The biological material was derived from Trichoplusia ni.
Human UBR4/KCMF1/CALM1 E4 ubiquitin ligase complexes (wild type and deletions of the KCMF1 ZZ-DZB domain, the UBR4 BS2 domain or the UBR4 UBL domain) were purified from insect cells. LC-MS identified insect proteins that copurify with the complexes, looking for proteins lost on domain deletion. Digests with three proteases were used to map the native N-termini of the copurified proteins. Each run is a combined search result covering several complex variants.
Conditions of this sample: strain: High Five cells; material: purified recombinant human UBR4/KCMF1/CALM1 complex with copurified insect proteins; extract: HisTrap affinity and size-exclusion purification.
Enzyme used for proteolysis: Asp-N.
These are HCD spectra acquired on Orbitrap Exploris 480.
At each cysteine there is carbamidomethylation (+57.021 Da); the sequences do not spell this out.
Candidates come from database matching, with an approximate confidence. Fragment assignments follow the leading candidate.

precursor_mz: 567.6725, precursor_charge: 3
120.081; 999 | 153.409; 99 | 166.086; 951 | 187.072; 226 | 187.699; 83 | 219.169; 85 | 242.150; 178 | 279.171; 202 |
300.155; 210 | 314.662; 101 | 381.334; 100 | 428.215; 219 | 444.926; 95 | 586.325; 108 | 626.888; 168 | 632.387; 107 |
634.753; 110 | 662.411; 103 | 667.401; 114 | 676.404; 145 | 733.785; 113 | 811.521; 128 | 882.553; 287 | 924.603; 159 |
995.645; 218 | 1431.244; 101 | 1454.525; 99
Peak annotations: imm(F) 120.081, y1 166.086, b2 187.072, int LQ 242.150, y2 279.171, b3 300.155, b4 428.215, b13-H2O 2+ 667.401, b13 2+ 676.404
Best match: DALQLKLRAATVAALF
Match probability: 90%
Mods: none; Chemical formula: C78H133N21O21; Precursor mass error: -1.7 ppm; Bonds covered: 6 of 15; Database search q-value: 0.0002; From protein: Eukaryotic translation initiation factor 3 subunit C (LOC113503061, A0A7E5WK01); Protein's organism: Trichoplusia ni; Neutral mass: 1699.996 Da